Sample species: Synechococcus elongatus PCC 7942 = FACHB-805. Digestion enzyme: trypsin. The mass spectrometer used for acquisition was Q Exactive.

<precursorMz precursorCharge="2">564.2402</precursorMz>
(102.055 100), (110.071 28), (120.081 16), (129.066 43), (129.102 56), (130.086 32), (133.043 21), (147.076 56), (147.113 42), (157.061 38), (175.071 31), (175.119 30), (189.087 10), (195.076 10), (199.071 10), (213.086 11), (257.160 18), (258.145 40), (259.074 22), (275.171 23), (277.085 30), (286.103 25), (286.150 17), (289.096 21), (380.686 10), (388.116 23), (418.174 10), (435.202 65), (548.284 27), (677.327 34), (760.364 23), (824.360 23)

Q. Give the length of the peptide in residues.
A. Peptide length = 9 residues.

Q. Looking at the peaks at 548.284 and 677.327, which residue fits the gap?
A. The gap comes to 129.043. The residue that fits is glutamate (E), residue mass 129.043.

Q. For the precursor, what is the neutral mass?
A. 1126.466 Da, i.e. (m/z − 1.00728) × 2.

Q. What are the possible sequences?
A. SSEM(+15.99)ELC(+57.02)QK
Confidence in the match: firm, 99%
Could also be: none in contention

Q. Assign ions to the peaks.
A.
y1	147.113
y2	275.171
y3	435.202
y4	548.284
y5	677.327
y6	824.360
b2	175.071
y1-H2O	129.102
y1-NH3	130.086
y2-H2O	257.160
y2-NH3	258.145
y3-NH3	418.174
y6-CH4SO	760.364
b2-H2O	157.061
b3-H2O	286.103
a2	147.076
internal-EM(+15.99)-H2O	259.074
internal-EM(+15.99)	277.085
internal-C(+57.02)Q	289.096
imm E	102.055
imm C(cam)	133.043

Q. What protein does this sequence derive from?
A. Phosphate-binding protein (Synpcc7942_2444, Q31KE5), residues 99 to 107.